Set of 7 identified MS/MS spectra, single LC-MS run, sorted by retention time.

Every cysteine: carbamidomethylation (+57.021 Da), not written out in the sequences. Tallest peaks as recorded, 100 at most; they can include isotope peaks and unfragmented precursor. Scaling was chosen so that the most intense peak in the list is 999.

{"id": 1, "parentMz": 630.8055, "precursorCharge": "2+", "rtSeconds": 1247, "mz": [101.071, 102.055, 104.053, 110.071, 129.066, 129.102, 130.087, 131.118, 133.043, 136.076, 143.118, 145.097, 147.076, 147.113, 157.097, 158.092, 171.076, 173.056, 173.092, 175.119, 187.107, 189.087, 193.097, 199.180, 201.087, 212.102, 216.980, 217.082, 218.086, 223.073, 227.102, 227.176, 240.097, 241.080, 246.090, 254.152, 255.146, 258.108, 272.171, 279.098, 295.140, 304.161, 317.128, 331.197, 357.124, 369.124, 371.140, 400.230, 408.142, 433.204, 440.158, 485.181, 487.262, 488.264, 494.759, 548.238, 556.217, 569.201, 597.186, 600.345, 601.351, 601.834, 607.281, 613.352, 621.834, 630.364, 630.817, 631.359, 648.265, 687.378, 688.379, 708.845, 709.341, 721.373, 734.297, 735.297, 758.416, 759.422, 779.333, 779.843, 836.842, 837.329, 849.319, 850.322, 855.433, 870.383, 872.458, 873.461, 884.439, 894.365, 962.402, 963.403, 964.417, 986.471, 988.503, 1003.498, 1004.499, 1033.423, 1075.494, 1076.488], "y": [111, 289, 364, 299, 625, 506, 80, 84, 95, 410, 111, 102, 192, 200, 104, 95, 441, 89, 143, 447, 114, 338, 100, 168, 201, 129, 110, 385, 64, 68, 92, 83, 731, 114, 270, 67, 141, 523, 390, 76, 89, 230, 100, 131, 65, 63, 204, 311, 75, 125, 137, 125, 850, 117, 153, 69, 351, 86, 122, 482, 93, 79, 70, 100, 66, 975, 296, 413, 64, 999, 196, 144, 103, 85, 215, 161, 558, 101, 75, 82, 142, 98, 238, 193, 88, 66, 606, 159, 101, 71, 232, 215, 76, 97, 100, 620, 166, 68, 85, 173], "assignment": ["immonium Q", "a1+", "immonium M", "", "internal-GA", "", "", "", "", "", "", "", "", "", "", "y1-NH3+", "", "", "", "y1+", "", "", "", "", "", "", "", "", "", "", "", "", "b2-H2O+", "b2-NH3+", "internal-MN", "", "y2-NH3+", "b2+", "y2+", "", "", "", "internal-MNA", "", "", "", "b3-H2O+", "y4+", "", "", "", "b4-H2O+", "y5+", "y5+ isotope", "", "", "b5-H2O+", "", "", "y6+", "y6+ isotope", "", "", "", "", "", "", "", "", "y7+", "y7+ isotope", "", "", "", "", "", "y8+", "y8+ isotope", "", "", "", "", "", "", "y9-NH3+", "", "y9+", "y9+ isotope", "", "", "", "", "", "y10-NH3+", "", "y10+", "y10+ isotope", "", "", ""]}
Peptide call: EQMNASISGAPR
P(correct): 0.99
Chemical formula: C50H85N17O19S
Calculated mass: 1259.5928 Da
Bonds covered: 9 of 11
Likely also present: TDDGDDGHLIDGEDEER (3+), giving b2+ 217.082, y2+ 304.161, y3+ 433.204, y6+ 734.297, y7+ 849.319, y8+ 962.402, y9+ 1075.494

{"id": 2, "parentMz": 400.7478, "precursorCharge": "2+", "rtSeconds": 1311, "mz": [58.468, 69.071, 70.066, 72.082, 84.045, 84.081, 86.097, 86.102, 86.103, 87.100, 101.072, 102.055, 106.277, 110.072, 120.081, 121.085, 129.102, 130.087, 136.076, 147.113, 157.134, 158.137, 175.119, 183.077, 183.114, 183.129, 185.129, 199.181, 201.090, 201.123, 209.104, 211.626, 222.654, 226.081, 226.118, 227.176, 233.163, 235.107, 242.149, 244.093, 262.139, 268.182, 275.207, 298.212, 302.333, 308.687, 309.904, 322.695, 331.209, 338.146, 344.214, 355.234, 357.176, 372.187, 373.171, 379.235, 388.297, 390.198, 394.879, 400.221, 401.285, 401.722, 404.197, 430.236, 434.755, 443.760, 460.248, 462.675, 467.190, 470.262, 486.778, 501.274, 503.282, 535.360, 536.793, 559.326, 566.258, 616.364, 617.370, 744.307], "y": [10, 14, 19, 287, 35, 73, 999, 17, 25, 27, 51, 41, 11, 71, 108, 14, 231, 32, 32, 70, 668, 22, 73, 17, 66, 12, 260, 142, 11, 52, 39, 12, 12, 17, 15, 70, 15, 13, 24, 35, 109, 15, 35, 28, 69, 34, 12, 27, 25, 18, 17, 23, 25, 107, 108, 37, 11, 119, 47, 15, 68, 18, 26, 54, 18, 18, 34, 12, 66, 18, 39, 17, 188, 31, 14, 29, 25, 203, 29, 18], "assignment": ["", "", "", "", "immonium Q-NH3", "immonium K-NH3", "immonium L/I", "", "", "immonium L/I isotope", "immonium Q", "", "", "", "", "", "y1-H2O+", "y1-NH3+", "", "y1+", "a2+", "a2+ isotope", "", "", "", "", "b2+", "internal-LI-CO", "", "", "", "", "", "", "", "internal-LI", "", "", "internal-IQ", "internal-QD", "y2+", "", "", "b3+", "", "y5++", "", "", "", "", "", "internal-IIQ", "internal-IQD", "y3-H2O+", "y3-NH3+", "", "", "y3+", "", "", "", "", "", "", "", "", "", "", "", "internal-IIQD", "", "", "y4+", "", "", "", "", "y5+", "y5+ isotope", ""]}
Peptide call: ALIIQDK
P(correct): 0.99
Chemical formula: C36H65N9O11
Calculated mass: 799.4804 Da
Bonds covered: 5 of 6

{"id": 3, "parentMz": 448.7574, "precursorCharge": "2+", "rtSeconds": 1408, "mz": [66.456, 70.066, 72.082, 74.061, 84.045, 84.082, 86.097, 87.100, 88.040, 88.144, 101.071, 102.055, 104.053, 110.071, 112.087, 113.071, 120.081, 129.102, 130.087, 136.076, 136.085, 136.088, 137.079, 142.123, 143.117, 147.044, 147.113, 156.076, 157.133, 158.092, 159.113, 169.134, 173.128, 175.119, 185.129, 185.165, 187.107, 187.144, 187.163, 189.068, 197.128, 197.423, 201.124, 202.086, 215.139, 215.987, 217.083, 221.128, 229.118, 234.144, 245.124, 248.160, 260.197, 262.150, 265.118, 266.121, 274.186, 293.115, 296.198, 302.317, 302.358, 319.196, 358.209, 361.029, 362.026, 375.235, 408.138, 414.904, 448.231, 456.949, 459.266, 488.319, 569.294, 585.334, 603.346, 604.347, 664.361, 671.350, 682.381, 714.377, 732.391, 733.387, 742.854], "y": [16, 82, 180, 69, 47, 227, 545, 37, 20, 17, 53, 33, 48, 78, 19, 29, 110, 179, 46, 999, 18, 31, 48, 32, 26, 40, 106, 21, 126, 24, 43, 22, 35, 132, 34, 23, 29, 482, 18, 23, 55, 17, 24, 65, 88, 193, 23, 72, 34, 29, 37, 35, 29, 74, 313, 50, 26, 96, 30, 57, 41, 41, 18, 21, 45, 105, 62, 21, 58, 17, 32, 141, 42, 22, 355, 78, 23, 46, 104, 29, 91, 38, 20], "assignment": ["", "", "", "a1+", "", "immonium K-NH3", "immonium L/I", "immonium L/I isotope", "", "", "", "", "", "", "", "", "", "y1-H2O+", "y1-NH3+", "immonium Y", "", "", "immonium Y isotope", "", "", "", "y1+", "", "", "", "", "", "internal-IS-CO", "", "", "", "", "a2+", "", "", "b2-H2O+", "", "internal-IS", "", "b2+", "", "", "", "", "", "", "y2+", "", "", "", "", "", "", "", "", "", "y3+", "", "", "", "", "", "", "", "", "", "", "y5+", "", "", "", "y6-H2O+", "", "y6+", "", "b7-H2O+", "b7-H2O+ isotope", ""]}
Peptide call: TIISYATK
P(correct): 0.99
Chemical formula: C41H69N9O13
Calculated mass: 895.5015 Da
Bonds covered: 5 of 7
Likely also present: YEDLISR (2+), giving y1+ 175.119, y2+ 262.150, b2+ 293.115, y3+ 375.235, b3+ 408.138, y4+ 488.319, y5+ 603.346

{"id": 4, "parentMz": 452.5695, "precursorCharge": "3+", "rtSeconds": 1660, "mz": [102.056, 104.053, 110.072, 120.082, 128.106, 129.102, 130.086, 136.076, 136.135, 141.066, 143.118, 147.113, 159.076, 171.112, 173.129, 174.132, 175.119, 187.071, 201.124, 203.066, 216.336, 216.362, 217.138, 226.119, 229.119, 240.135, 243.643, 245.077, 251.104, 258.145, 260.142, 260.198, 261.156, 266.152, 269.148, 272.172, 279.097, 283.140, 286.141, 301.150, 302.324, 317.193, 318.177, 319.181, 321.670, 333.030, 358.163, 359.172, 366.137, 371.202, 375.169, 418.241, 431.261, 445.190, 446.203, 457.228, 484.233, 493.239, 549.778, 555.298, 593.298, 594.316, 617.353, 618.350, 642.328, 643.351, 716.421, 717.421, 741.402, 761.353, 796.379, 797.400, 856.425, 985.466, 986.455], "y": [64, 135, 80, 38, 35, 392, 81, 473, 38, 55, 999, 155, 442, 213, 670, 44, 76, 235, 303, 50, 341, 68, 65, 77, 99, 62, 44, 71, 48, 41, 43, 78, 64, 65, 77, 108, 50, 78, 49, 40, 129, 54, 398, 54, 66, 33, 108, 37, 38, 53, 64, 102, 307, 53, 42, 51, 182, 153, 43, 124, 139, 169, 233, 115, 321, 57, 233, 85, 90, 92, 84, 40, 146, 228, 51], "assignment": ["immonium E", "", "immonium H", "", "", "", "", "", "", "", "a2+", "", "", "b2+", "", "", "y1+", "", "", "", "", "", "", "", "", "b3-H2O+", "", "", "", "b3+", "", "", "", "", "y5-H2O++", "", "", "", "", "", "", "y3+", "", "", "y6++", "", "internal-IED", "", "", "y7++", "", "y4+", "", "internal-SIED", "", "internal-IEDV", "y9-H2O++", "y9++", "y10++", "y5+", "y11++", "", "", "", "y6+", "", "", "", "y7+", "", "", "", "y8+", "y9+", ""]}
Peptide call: GISIEDVSHTAAR
P(correct): 0.99
Chemical formula: C56H94N18O21
Calculated mass: 1354.6841 Da
Bonds covered: 10 of 12

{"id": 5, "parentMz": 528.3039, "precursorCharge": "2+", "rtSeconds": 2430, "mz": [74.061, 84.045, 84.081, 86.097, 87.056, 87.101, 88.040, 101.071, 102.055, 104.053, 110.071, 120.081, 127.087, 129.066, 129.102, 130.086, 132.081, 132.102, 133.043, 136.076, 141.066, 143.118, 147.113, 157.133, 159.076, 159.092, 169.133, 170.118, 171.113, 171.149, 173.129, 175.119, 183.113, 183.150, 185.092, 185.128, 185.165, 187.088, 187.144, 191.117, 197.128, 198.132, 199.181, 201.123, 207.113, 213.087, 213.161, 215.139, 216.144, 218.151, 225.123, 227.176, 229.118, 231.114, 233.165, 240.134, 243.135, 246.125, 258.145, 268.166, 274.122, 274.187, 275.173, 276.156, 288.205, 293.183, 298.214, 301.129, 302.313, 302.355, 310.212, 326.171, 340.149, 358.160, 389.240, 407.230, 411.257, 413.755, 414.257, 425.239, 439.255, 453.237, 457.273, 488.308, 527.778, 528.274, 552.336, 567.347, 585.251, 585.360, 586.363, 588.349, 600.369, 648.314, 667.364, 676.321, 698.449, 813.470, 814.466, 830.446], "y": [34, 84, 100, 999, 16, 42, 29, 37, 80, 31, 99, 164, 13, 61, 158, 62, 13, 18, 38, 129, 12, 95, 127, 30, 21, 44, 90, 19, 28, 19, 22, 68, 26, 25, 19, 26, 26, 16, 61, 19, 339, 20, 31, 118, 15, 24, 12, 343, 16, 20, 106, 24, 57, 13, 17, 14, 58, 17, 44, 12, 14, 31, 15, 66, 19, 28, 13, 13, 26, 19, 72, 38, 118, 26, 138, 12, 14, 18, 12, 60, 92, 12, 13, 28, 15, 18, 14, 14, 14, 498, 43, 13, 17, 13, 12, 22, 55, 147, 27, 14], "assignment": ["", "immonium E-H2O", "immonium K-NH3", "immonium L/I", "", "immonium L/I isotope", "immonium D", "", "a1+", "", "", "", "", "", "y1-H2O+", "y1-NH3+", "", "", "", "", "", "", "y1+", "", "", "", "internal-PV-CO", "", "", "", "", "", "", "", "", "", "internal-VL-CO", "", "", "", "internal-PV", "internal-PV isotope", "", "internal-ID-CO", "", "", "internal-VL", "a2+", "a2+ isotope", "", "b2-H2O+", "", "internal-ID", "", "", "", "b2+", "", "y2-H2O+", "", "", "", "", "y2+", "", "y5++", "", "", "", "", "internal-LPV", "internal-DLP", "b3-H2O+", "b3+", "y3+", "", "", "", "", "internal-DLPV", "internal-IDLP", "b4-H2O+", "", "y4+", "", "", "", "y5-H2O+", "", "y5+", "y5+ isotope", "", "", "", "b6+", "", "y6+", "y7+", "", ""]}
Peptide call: EIDLPVLEK
P(correct): 0.98
Chemical formula: C48H82N10O16
Calculated mass: 1054.5910 Da
Bonds covered: 7 of 8

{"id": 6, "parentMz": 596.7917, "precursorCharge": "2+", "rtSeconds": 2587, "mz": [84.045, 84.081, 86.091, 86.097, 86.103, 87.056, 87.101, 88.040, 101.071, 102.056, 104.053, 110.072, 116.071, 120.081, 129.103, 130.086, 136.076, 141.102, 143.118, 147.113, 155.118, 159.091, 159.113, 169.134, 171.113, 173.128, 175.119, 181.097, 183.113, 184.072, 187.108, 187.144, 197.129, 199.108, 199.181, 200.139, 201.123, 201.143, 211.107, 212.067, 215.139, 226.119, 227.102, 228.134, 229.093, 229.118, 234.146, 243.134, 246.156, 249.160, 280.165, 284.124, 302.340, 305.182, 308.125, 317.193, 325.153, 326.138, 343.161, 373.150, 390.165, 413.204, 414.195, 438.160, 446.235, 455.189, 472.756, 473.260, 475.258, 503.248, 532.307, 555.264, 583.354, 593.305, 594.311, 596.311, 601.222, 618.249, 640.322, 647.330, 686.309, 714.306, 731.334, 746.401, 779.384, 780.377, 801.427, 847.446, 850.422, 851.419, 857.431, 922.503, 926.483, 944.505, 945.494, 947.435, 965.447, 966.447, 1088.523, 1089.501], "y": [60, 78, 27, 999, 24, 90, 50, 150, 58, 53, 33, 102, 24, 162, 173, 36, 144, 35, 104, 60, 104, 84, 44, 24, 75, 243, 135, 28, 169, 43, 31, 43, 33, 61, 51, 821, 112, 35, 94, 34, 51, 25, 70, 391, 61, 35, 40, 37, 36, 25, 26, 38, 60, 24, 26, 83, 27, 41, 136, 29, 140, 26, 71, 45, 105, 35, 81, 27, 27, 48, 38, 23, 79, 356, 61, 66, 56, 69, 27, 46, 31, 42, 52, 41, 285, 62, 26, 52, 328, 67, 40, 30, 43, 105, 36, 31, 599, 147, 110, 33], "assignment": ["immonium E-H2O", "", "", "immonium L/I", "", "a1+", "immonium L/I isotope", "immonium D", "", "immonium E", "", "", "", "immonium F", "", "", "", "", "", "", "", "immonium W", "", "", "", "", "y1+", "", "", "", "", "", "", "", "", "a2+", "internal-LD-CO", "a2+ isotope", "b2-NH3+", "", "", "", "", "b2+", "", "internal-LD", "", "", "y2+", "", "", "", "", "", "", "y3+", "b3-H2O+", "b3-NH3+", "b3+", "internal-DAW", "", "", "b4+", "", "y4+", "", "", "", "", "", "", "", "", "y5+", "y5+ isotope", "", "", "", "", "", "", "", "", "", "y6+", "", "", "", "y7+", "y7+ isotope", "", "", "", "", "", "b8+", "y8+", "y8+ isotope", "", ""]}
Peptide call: NLDAWFEAAR
P(correct): 0.99
Chemical formula: C54H77N15O16
Calculated mass: 1191.5673 Da
Bonds covered: 8 of 9
Likely also present: NNPEYIIPTVDNLASK (3+), giving y1+ 147.113, b2+ 229.093, y2+ 234.146, y3+ 305.182, b4+ 455.189, y5+ 532.307, b5+ 618.249, b6+ 731.334, y7+ 746.401, y9+ 944.505

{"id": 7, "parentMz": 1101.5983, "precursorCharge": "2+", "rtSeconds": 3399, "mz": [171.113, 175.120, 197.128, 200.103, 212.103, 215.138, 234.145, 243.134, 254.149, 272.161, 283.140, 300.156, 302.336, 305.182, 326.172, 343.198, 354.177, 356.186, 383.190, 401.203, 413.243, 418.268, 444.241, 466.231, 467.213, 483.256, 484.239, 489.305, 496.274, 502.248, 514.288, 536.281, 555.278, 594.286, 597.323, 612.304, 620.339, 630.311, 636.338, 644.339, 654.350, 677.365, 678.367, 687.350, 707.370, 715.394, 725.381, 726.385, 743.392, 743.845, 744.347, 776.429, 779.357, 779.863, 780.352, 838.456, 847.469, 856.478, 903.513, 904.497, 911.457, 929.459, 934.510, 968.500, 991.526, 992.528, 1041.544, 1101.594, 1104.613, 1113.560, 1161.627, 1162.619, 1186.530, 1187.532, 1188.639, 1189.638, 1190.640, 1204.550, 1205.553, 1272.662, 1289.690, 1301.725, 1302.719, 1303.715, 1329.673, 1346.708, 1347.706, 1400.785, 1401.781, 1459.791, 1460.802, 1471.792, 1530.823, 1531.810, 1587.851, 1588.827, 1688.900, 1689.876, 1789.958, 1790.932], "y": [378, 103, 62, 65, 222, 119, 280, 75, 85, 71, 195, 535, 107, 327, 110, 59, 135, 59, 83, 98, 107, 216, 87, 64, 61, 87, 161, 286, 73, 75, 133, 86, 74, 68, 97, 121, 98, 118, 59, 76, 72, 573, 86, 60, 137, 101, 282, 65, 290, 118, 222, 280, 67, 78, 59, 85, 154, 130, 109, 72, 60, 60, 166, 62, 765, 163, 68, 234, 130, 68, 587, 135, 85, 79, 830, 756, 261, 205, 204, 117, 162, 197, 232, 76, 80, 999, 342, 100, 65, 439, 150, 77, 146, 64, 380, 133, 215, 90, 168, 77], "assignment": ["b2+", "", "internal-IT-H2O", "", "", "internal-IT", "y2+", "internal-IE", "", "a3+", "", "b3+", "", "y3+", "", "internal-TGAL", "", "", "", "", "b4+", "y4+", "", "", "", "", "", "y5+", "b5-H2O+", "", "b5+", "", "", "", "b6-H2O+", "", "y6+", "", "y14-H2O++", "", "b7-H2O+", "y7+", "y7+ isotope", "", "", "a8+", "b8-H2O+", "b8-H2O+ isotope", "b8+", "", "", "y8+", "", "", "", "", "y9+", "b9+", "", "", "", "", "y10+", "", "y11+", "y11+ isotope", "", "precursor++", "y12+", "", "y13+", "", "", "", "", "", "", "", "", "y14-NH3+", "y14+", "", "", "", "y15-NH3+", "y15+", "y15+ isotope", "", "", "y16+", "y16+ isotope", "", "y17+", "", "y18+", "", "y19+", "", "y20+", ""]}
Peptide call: GIEITTGALGQGIGSAVGMALASK
P(correct): 0.99
Chemical formula: C94H164N26O32S
Calculated mass: 2201.1726 Da
Bonds covered: 21 of 23

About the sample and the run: The sample was obtained from Giardia duodenalis assemblage B. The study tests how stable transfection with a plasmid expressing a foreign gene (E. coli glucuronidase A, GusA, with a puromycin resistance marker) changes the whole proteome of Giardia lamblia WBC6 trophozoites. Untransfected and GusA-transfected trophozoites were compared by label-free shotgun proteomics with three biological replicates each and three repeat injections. Sample details: strain: WBC6; material: trophozoites; genotype: wild type (untransfected); medium: modified TYI-S-33. Protein cleavage by trypsin. Tandem mass spectra were obtained on Q Exactive HF by means of HCD fragmentation.